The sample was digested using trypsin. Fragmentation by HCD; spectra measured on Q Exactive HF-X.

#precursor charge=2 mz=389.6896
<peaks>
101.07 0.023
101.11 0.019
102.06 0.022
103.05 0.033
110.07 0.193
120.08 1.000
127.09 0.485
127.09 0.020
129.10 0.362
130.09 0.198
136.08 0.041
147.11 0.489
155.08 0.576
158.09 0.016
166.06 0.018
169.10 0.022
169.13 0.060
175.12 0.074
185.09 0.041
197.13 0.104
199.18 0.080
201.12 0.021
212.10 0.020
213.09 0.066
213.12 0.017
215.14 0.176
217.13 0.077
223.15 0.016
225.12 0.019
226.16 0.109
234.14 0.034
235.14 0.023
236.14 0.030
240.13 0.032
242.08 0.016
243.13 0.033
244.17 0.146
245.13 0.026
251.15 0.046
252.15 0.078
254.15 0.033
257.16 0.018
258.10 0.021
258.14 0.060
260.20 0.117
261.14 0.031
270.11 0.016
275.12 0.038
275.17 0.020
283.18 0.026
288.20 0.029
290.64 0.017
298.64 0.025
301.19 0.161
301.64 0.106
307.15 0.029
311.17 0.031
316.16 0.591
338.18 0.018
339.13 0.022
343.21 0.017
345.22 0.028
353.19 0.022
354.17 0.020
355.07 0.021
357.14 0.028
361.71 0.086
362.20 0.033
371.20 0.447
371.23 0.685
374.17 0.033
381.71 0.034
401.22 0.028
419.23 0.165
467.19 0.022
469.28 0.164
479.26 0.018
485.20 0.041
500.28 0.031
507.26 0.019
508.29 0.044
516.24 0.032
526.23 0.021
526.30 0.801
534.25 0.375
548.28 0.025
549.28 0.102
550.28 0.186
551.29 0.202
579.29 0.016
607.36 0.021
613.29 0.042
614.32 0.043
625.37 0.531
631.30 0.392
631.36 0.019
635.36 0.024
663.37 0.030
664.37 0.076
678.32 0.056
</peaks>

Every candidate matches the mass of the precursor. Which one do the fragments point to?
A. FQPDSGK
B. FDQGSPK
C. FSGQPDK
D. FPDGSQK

D, i.e. FPDGSQK. Matching the b and y ions to the spectrum gives 3 for A, 4 for B, 3 for C and 8 for D.

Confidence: confident, 99%
Peak labels: 147.11 y1, 275.17 y2, 362.20 y3, 419.23 y4, 534.25 y5, 631.30 y6, 316.16 y6(2+), 245.13 b2, 129.10 y1-H2O, 130.09 y1-NH3, 257.16 y2-H2O, 258.14 y2-NH3, 401.22 y4-H2O, 516.24 y5-H2O, 613.29 y6-H2O, 307.15 y6-H2O(2+), 217.13 a2, 270.11 int. PDG, 357.14 int. PDGS, 485.20 int. PDGSQ, 101.07 imm. Q, 101.11 imm. K, 120.08 imm. F
Probably co-isolated: GPVGPAGPK [z=2] - 155.08 b2, 244.17 y2, 254.15 b3, 301.19 y3, 311.17 b4, 469.28 y5, 479.26 b6, 526.30 y6, 625.37 y7